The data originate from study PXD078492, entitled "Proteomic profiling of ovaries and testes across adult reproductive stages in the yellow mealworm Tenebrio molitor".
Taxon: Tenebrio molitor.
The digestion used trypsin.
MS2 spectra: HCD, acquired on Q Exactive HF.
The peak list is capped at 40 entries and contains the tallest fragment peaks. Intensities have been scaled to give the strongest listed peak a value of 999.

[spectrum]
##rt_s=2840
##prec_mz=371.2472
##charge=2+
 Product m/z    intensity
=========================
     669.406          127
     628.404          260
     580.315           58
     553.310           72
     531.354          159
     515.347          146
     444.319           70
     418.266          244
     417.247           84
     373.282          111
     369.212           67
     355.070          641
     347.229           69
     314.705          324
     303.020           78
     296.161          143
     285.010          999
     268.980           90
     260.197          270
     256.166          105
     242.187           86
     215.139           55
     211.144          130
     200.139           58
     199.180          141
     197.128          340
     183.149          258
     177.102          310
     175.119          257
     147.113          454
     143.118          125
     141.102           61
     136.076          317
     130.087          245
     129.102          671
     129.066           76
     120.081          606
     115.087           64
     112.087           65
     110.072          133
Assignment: IPIASLK
Confidence: secure
Other contenders: none
Theoretical neutral mass: 740.4796 Da
Precursor error: +0.3 ppm
Backbone bonds with an ion: 6 of 6
Residues the ladder does not order: none
Matched peaks:
| m/z | ion |
|---|---|
| 129.102 | y1-H2O |
| 130.087 | y1-NH3 |
| 147.113 | y1 |
| 183.149 | a2 |
| 211.144 | b2 |
| 242.187 | y2-H2O |
| 260.197 | y2 |
| 314.705 | y6^2+ |
| 347.229 | y3 |
| 369.212 | internal-PIAS |
| 418.266 | y4 |
| 531.354 | y5 |
| 628.404 | y6 |